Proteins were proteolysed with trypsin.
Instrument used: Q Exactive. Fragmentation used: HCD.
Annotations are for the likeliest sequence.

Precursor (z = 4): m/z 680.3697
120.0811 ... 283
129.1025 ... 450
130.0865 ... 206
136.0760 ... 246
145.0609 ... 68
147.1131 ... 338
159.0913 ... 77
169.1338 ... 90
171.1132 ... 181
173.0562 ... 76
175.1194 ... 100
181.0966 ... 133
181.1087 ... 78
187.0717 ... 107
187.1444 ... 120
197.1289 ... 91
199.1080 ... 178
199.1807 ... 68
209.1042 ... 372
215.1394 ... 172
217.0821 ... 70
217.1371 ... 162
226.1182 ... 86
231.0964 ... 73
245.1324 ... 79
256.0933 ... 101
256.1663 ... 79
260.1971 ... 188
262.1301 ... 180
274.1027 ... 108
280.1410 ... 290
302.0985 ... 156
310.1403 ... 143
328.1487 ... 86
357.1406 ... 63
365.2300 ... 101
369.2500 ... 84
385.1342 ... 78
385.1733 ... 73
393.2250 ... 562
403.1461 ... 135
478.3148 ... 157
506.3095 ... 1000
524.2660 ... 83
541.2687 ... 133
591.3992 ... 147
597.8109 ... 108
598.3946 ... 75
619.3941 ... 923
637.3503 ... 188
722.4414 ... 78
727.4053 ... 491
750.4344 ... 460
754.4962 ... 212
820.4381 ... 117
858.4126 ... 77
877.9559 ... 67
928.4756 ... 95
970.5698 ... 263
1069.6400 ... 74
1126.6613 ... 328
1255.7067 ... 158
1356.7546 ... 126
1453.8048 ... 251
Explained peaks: 129.1025 = y1-H2O | 130.0865 = y1-NH3 | 145.0609 = internal-DG-CO | 147.1131 = y1 | 171.1132 = internal-PT-CO | 173.0562 = internal-DG | 181.0966 = internal-PT-H2O | 181.1087 = a2 | 187.0717 = internal-GE | 187.1444 = y3^2 | 197.1289 = internal-LT-H2O | 199.1080 = internal-PT | 209.1042 = b2 | 215.1394 = internal-LT | 217.0821 = internal-TD | 217.1371 = internal-IM-CO | 226.1182 = internal-PQ | 231.0964 = internal-TE | 245.1324 = internal-IM | 256.0933 = internal-TDG-H2O | 256.1663 = internal-AAI | 260.1971 = y2 | 262.1301 = b3-H2O | 274.1027 = internal-TDG | 280.1410 = b3 | 302.0985 = internal-DGE | 310.1403 = internal-EPT-H2O | 328.1487 = internal-EPT | 365.2300 = a4 | 369.2500 = internal-AAIL | 385.1733 = internal-GEPT | 393.2250 = b4 | 403.1461 = internal-TDGE | 478.3148 = a5 | 506.3095 = b5 | 591.3992 = a6 | 598.3946 = y5 | 619.3941 = b6 | 722.4414 = a7 | 727.4053 = y13^2 | 750.4344 = b7 | 754.4962 = y6 | 820.4381 = y15^2 | 877.9559 = y16^2 | 928.4756 = y17^2 | 970.5698 = y8 | 1069.6400 = y9 | 1126.6613 = y10 | 1255.7067 = y11 | 1356.7546 = y12 | 1453.8048 = y13
Interpretation: HAAILIMLTDGEPTEGVTDRPQILK (0.99)
PTMs: none
Chemical formula: C119H200N32O38S
Explained intensity: 87%
Bond coverage: 20 of 24
Neutral mass: 2717.450 Da
Residues whose order the peaks leave open: H1-A2, G11-E12, T18-D19, P21-Q22